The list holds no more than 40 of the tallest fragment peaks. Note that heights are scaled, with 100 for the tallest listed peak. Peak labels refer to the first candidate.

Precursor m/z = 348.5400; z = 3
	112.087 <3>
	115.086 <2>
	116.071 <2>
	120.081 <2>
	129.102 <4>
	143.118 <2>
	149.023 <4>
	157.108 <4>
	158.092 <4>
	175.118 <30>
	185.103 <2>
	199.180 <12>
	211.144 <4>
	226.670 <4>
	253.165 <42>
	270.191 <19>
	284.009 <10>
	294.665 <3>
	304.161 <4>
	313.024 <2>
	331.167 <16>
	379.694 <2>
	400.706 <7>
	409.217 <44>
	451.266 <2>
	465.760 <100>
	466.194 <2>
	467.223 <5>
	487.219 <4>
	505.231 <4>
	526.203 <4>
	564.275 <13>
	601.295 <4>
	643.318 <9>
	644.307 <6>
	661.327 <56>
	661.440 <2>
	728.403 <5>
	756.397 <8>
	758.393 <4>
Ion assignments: 175.12 = y(1) +R, 304.16 = y(2) +E, 467.22 = y(3) +Y, 564.28 = y(4) +P, 661.33 = y(5) +P, 331.17 = y(5)²⁺, 409.22 = y(6)²⁺ +R, 465.76 = y(7)²⁺ +L, 157.11 = y(1)-H2O, 158.09 = y(1)-NH3, 643.32 = y(5)-H2O, 644.31 = y(5)-NH3, 400.71 = y(6)-NH3²⁺, 199.18 = a(2), 270.19 = int. LR, 487.22 = int. PPYE, 112.09 = R-NH3 immonium
Likeliest peptide: LLRPPYER
How sure: probable
Alternatives: n/a
Mods: none
Calculated mass: 1042.5924 Da
Error: +5.6 ppm
Backbone bonds with an ion: 7 of 7
Source protein: Bifunctional coenzyme A synthase (COASY, Q13057)
Protein's organism: Homo sapiens
Observed mass: 1042.598 Da

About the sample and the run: Taxonomy: Homo sapiens. Fragment ions were generated by HCD.